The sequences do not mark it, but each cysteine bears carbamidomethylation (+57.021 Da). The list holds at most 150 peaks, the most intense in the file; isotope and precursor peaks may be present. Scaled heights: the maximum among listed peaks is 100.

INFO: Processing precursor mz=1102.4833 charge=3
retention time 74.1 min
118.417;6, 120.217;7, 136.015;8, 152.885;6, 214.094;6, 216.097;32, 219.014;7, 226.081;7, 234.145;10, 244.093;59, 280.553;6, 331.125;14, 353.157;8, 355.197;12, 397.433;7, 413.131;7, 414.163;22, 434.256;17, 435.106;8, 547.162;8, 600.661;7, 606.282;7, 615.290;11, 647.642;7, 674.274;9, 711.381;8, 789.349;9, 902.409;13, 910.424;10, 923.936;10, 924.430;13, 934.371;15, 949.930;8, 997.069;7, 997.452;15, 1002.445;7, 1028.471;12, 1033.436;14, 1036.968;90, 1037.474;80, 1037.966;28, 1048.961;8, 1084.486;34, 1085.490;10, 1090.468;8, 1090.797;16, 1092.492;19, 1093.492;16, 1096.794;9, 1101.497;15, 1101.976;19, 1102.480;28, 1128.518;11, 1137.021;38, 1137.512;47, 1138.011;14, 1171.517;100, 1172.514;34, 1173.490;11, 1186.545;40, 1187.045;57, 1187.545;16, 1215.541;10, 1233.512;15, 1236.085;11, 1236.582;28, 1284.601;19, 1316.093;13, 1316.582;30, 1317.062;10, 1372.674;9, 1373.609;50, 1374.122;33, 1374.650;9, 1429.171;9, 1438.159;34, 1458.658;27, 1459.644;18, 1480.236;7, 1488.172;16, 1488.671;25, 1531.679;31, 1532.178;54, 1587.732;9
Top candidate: NESTQN(deam)CVVAEPEKMESSISSSSEEMSLSK
Confidence in the match: 0.95
Runners-up: none in contention
PTMs: deamidation on N6 | Bonds covered: 18 of 29 | From protein: Alpha-S1-casein (CSN1S1, P47710) | Residues whose order the peaks leave open: N1-E2, T4-Q5, A10-E11, P12-E13, K14-M15, S23-M26, S27-L28, S29-K30
Assignments: a2 at 216.097, b2-18 at 226.081, y2 at 234.145, b2 at 244.093, b3 at 331.125, int. PEK at 355.197, b4-18 at 414.163, y4 at 434.256, y8 at 910.424, y17^2 at 923.936, y17^2 13C at 924.430, b8 at 934.371, y9 at 997.452, y19-17^2 at 1028.471, b9 at 1033.436, y19^2 at 1036.968, y19^2 13C at 1037.474, y10 at 1084.486, y10 13C at 1085.490, y20-18^2 at 1092.492, parent-17^3 at 1096.794, parent^3 at 1102.480, y21-17^2 at 1128.518, y21^2 at 1137.021, y11 at 1171.517, y11 13C at 1172.514, y22^2 at 1186.545, y22^2 13C at 1187.045, y22^2 13C2 at 1187.545, b11 at 1233.512, y23^2 at 1236.085, y23^2 13C at 1236.582, y12 at 1284.601, y24^2 at 1316.093, y25^2 at 1373.609, y25^2 13C at 1374.122, y14 at 1458.658, y27^2 at 1488.172, y27^2 13C at 1488.671, y28^2 at 1531.679, y28^2 13C at 1532.178, y15 at 1587.732

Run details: Sample from Homo sapiens. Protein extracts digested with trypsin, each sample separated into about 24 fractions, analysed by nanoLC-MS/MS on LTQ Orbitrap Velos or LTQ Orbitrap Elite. Proteins were proteolysed with trypsin. MS2 fragmentation method: HCD.